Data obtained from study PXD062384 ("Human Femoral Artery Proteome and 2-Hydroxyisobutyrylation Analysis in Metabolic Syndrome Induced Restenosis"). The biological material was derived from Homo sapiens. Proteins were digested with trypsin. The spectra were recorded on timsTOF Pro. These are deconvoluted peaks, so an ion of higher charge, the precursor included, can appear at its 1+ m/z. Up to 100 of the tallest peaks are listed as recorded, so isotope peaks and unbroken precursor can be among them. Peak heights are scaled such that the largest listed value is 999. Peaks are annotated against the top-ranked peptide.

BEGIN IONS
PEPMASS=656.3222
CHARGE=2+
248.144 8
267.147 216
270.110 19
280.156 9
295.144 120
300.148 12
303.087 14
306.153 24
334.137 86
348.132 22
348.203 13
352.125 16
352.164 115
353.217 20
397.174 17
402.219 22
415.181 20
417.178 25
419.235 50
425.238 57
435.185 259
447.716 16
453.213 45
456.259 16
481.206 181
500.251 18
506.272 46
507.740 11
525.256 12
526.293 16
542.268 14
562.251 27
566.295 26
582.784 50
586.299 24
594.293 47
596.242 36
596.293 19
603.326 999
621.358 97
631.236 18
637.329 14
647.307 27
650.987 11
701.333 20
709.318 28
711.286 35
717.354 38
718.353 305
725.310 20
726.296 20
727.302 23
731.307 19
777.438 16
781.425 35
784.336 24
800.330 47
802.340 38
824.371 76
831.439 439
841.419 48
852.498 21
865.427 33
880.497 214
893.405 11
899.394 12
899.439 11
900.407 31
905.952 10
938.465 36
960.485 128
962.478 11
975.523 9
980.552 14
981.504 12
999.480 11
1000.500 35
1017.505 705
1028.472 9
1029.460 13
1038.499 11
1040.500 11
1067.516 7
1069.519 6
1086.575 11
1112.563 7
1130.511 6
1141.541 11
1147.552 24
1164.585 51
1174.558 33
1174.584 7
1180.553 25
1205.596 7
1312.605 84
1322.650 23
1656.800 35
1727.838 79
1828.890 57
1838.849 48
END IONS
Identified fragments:
267.147 a(2)
295.144 b(2)
306.153 y(2)
334.137 int. FGE
352.164 b(3)
402.219 y(3)-NH3
415.181 int. GEID
419.235 y(3)
453.213 a(4)
481.206 b(4)
500.251 y(9)-H2O 2+
506.272 y(4)
566.295 a(5)
582.784 y(10) 2+
586.299 y(5)-NH3
594.293 b(5)
603.326 y(5)
647.307 prec-H2O 2+
701.333 y(6)-NH3
709.318 b(6)
718.353 y(6)
831.439 y(7)
893.405 b(8)
960.485 y(8)
999.480 y(9)-H2O
1017.505 y(9)
1147.552 y(10)-NH3
1164.585 y(10)
Shortlist:
* FFGEIDPSLMR, probability 0.99
Modifications: none
Elemental formula: C60H90N14O17S
Calculated monoisotopic mass: 1310.6329 Da
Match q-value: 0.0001
Protein's organism: Homo sapiens
Neutral mass: 1310.630 Da